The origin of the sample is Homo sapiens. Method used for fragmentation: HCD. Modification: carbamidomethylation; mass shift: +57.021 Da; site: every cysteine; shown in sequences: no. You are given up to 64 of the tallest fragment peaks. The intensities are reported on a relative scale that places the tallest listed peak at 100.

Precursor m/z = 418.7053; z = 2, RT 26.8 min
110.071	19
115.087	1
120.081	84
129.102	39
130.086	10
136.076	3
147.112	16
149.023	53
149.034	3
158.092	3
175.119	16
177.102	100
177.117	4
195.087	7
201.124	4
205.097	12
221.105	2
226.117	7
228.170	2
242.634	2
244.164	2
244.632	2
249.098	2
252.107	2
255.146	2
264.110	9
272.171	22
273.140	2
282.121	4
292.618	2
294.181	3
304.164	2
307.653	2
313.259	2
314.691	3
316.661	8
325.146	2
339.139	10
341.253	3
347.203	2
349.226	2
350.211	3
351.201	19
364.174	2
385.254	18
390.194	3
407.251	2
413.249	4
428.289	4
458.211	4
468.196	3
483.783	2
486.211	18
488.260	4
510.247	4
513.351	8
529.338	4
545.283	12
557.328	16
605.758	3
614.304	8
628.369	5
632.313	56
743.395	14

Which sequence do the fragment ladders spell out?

Precursor record: m/z 418.7053 | charge 2+ | neutral mass 835.396 Da.

For the y series, read from the C-terminus and start from water plus a proton (19.018):
y1 147.112: +128.094 = K
y2 294.181: +147.069 = F
y3 351.201: +57.020 = G
y4 488.260: +137.059 = H
y5 545.283: +57.023 = G
y6 632.313: +87.030 = S
Interval from the last y ion to the full peptide (MH+): 204.09 = a gap consistent with F + G

The b ions, taken from the N-terminus, build up from a proton (1.007):
b2 205.097: +204.090 = a gap consistent with F + G
b? 486.211: +281.114 = a gap of unknown composition
The whole peptide (MH+ - H2O) lies 332.18 above the last b ion, matching a gap of unknown composition

Together the steps give <gap 204.090>SGHGFK, with each open stretch written as its mass.

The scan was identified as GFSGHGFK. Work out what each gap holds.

204.090 Da is GF, whose residues add up to 204.090.
Peptide mass: 835.398 Da (calculated).

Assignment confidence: high
Fragment annotation: 110.071 (imm(H)), 120.081 (imm(F)), 129.102 (y1-18), 130.086 (y1-17), 147.112 (y1), 177.102 (a2), 195.087 (internal GH), 205.097 (b2), 244.632 (y4^2+), 252.107 (internal GHG), 264.110 (internal SGH-18), 273.140 (y5^2+), 282.121 (internal SGH), 294.181 (y2), 307.653 (y6-18^2+), 316.661 (y6^2+), 339.139 (internal SGHG), 351.201 (y3), 390.194 (y7^2+), 458.211 (a5), 468.196 (b5-18), 486.211 (b5), 488.260 (y4), 545.283 (y5), 614.304 (y6-18), 632.313 (y6)